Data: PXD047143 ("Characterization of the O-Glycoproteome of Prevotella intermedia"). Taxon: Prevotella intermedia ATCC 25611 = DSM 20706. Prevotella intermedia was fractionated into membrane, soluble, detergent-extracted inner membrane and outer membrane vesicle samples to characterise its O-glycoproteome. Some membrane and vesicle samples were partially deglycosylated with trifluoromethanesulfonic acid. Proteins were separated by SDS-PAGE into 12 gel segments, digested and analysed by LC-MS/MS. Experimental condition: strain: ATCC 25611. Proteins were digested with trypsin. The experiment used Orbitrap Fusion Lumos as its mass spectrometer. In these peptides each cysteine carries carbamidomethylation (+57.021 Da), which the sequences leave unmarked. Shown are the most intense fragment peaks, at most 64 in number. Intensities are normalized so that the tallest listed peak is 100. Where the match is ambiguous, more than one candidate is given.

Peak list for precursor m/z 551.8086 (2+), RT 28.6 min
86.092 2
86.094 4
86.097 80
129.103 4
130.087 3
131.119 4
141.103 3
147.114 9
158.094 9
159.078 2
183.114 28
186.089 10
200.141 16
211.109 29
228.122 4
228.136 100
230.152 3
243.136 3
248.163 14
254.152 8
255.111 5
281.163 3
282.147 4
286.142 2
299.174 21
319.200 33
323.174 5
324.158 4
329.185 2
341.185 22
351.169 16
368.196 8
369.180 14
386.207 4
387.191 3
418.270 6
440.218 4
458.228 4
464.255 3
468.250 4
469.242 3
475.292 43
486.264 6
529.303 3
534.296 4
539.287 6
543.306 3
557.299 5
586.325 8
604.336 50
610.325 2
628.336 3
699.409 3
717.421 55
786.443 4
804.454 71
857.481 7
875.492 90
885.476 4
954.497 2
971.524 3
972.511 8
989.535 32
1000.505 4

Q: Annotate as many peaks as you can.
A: 147.114 y1; 248.163 y2; 319.200 y3; 418.270 y4; 475.292 y5; 604.336 y6; 717.421 y7; 804.454 y8; 875.492 y9; 989.535 y10; 228.136 b2; 299.174 b3; 386.207 b4; 628.336 b6; 129.103 y1-H2O; 130.087 y1-NH3; 230.152 y2-H2O; 586.325 y6-H2O; 699.409 y7-H2O; 786.443 y8-H2O; 857.481 y9-H2O; 971.524 y10-H2O; 972.511 y10-NH3; 486.264 y10-H2O²⁺; 211.109 b2-NH3; 281.163 b3-H2O; 282.147 b3-NH3; 368.196 b4-H2O; 369.180 b4-NH3; 610.325 b6-H2O; 200.141 a2; 543.306 precursor-NH3²⁺; 158.094 NA-CO internal; 159.078 AS internal; 186.089 NA internal; 243.136 LE internal; 286.142 EGV internal; 329.185 GVAT internal; 387.191 SLEG internal; 86.097 imm(L/I)

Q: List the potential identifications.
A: LNASLEGVATK
Certainty: almost certain

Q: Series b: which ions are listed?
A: b2, b3, b4 and b6.